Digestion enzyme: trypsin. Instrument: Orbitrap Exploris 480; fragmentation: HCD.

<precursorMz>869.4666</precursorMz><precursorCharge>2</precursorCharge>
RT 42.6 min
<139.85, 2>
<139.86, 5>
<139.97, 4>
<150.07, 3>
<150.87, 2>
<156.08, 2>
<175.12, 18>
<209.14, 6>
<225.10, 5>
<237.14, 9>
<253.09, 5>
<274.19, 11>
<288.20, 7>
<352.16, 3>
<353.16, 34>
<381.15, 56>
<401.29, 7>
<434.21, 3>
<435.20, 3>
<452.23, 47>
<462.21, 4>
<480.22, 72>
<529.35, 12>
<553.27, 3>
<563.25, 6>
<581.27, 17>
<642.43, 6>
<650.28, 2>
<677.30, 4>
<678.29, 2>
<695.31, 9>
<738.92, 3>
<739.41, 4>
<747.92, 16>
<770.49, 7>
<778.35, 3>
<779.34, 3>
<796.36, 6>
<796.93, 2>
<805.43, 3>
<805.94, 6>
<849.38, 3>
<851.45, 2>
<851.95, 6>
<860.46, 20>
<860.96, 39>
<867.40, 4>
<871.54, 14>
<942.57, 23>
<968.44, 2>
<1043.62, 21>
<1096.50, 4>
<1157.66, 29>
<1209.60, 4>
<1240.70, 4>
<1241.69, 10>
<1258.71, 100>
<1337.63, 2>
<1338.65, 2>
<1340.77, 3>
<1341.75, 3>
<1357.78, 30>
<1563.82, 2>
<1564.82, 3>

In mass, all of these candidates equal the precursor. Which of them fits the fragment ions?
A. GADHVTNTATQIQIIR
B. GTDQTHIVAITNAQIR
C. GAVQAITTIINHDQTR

It's A: GADHVTNTATQIQIIR.

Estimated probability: 99%
Ion assignments: y1 +R at 175.12; y2 +I at 288.20; y3 +I at 401.29; y4 +Q at 529.35; y5 +I at 642.43; y6 +Q at 770.49; y7 +T at 871.54; y8 +A at 942.57; y9 +T at 1043.62; y10 +N at 1157.66; y11 +T at 1258.71; y12 +V at 1357.78; y13²⁺ +H at 747.92; y14²⁺ +D at 805.43; b4 at 381.15; b5 +V at 480.22; b6 +T at 581.27; b7 +N at 695.31; b8 +T at 796.36; b9 +A at 867.40; b10 +T at 968.44; b11 +Q at 1096.50; b12 +I at 1209.60; b15 +QII at 1563.82; y11-H2O at 1240.70; y11-NH3 at 1241.69; y13-H2O²⁺ at 738.92; y13-NH3²⁺ at 739.41; y14-NH3²⁺ at 796.93; b5-H2O at 462.21; b6-H2O at 563.25; b7-H2O at 677.30; b7-NH3 at 678.29; b8-H2O at 778.35; b9-H2O at 849.38; a4 at 353.16; a5 at 452.23; a6 at 553.27; parent-H2O²⁺ at 860.46; parent-NH3²⁺ at 860.96; int HV-CO at 209.14; int DH-CO at 225.10; int HV at 237.14; int DH at 253.09; int DHV at 352.16; y14²⁺ iso1 at 805.94; b15 iso1 at 1564.82